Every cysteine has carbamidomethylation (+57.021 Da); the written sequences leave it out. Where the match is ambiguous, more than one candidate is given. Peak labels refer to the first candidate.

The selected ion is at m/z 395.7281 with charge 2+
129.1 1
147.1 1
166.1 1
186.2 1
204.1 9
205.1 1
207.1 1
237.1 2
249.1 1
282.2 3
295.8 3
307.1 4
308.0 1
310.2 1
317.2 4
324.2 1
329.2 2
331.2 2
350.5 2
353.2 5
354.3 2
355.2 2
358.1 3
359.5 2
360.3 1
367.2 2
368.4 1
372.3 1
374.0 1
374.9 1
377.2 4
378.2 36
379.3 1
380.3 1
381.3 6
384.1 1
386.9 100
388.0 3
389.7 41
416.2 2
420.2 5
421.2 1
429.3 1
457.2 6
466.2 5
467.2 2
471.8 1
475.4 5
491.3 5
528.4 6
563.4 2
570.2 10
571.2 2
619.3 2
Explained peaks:
* 204.1 = y2
* 317.2 = y3
* 282.2 = y5^2+
* 358.1 = b3-NH3
* 457.2 = b4-NH3
* 570.2 = b5-NH3
* 386.9 = prec-H2O^2+
* 571.2 = b5-NH3 M+1
Peptide: QVM(ox)VIGK (98%)
Modified residues: oxidation on M3
Elemental formula: C34H63N9O10S
Theoretical neutral mass: 789.4419 Da
Precursor mass error: -0.3 ppm
Intensity explained: 44%
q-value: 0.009
Source protein: Pyridoxine/pyridoxamine 5'-phosphate oxidase (pdxH, Q8X647)
Residues: 111-117
Organism: Escherichia coli

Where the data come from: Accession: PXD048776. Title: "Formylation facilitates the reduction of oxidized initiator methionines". organism=Escherichia coli. The sample: method: C18 nanoLC, Orbitrap Fusion Lumos, positive mode, DDA CID. Protease for the digest: trypsin. Fragmentation was carried out by CID. Fragment tolerance: 0.5 m/z.